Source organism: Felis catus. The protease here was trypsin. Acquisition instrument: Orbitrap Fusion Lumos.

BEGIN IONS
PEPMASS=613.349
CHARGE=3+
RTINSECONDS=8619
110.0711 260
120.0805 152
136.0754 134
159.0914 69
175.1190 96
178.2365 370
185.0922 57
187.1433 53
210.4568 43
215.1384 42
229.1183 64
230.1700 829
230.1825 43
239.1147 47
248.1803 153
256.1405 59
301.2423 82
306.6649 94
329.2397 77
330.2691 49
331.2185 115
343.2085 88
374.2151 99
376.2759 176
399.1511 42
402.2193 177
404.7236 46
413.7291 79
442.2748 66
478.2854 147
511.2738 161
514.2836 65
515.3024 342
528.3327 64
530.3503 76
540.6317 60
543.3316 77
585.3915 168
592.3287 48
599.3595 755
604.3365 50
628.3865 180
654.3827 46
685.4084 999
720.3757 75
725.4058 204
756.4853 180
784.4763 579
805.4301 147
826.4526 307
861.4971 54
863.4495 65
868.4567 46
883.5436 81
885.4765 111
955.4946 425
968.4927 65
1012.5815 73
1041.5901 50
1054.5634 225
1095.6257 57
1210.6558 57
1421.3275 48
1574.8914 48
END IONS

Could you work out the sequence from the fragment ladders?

Precursor neutral mass is 1837.025 Da (m/z 613.349, charge state 3+).

Take water plus a proton (19.018) as the start and read the y series from the C-terminus:
y1 175.1190: +156.1012 = R
y3 374.2151: +199.0961 = a gap that may be A + Q (this step gives no order)
y4 511.2738: +137.0587 = H
y6 725.4058: +214.1320 = a gap that may be L/I + T (this step gives no order)
y7 826.4526: +101.0468 = T
y8 955.4946: +129.0420 = E
y9 1054.5634: +99.0688 = V
y(n) 1210.6558: +156.0924 = a gap that may be R, or G + V (this step gives no order)
Last y ion to whole peptide (MH+): 627.38 = a stretch that the mass alone does not identify

Starting from a proton (1.007), the b series reads from the N-terminus:
b2 402.2193: +401.2120 = a gap that may be D + G, after taking off the terminal +229.16 (this step gives no order)
b3 515.3024: +113.0831 = L/I
b4 628.3865: +113.0841 = L/I
b5 685.4084: +57.0219 = G
b6 784.4763: +99.0679 = V
b7 883.5436: +99.0673 = V
b8 1012.5815: +129.0379 = E

Together the steps give [401.2120]LLGVVET[214.1320]H[199.0961]R, with each open stretch written as its mass. L is written for L/I.

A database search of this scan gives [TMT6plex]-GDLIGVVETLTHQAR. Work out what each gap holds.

[TMT6plex]-GD accounts for the 401.2120 gap (calc. 401.211).
LT accounts for the 214.1320 gap (calc. 214.132).
QA accounts for the 199.0961 gap (calc. 199.096).
Total: 1837.026 Da calculated, 1837.025 Da from the precursor.

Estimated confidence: confident, 99%
Ion assignments: 110.0711: immonium H, 175.1190: y1, 187.1433: internal TL-CO, 215.1384: internal TL, 229.1183: internal DL, 230.1700: tag ion, 239.1147: internal TH, 256.1405: y4++, 306.6649: y5++, 374.2151: y3, 402.2193: b2, 404.7236: y7-H2O++, 413.7291: y7++, 511.2738: y4, 515.3024: b3, 628.3865: b4, 685.4084: b5, 725.4058: y6, 756.4853: a6, 784.4763: b6, 826.4526: y7, 883.5436: b7, 955.4946: y8, 1012.5815: b8, 1054.5634: y9, 1095.6257: b9-H2O, 1210.6558: y11